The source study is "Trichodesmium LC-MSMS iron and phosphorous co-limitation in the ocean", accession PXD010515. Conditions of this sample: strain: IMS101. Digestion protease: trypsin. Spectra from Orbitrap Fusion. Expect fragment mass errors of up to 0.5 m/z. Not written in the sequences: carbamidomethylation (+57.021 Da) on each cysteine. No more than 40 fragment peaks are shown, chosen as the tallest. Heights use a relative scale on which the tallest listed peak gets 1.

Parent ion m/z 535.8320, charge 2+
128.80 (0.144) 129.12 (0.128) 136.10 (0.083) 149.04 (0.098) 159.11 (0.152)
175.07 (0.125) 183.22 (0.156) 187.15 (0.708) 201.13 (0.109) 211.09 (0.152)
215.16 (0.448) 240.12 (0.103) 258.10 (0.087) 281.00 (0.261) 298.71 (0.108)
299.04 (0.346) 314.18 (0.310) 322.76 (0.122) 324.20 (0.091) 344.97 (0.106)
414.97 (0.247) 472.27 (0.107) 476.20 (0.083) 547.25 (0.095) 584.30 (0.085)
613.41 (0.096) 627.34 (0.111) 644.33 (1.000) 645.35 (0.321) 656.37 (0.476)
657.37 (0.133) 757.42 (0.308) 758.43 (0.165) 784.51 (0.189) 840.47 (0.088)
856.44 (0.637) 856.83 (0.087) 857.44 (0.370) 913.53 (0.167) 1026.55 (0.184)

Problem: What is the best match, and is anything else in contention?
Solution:
#1 TIVLPALTSR - very high

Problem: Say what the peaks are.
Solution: 175.07 -> y(1) | 187.15 -> a(2) | 215.16 -> b(2) | 314.18 -> b(3) | 322.76 -> y(6) 2+ | 476.20 -> y(4) | 547.25 -> y(5) | 627.34 -> y(6)-NH3 | 644.33 -> y(6) | 645.35 -> y(6) M+1 | 757.42 -> y(7) | 758.43 -> y(7) M+1 | 856.44 -> y(8)

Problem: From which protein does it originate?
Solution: FAD dependent oxidoreductase (Tery_2018, Q113Q8), residues 239 to 248.

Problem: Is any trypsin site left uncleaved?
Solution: No missed sites.

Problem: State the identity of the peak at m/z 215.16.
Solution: m/z 215.16, ion b(2), the first 2 residues (TI), charge 1+.

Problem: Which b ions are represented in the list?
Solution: b2 and b3.